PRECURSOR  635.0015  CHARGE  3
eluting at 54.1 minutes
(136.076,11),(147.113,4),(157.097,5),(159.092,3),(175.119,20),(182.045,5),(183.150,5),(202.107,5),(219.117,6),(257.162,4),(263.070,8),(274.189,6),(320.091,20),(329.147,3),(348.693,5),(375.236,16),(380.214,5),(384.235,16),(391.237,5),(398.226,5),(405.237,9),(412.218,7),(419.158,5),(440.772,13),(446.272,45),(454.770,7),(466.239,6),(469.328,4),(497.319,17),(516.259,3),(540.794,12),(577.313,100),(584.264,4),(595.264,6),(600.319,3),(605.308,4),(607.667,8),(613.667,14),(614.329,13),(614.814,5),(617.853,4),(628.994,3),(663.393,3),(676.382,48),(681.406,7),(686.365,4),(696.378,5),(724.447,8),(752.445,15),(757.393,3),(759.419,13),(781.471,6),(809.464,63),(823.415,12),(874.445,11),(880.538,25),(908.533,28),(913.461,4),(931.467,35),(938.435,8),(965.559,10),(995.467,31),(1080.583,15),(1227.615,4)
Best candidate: LNRLPSAGVGDM(ox)VMATVR
Est. probability: 99%
PTMs: oxidation on M12
Theoretical neutral mass: 1901.9815 Da
Bonds covered: 14 of 17
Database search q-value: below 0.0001
Protein's organism: Ectocarpus siliculosus
Residues whose order the peaks leave open: L1-R3, P5-S6
Fragment matches:
175.12 → y1
274.19 → y2
375.24 → y3
446.27 → y4
577.31 → y5
676.38 → y6
823.42 → y7
995.47 → y9
384.24 → b3
497.32 → b4
681.41 → b6
752.45 → b7
809.46 → b8
405.24 → b8++
908.53 → b9
454.77 → b9++
965.56 → b10
1080.58 → b11
540.79 → b11++
1227.62 → b12
257.16 → y2-NH3
759.42 → y7-CH4SO
874.45 → y8-CH4SO
931.47 → y9-CH4SO
663.39 → b6-H2O
605.31 → b12-H2O++
469.33 → a4
724.45 → a7
781.47 → a8
880.54 → a9
613.67 → p-CH4SO+++
628.99 → p-H2O+++
157.10 → int GV
263.07 → int DM(ox)
320.09 → int GDM(ox)
329.15 → int GVGD
412.22 → int PSAGV
419.16 → int VGDM(ox)

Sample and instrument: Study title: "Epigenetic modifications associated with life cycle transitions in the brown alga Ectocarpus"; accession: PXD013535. Biological source: Ectocarpus siliculosus. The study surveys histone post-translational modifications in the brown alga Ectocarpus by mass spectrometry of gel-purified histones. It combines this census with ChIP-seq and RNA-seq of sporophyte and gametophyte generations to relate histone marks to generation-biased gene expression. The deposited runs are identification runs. Sample conditions: strain: Ec32; material: histones from isolated nuclei; extract: acid-extracted histones, SDS-PAGE gel band, protease digest. The protease here was trypsin. Fragmentation by HCD; spectra measured on Q Exactive HF-X.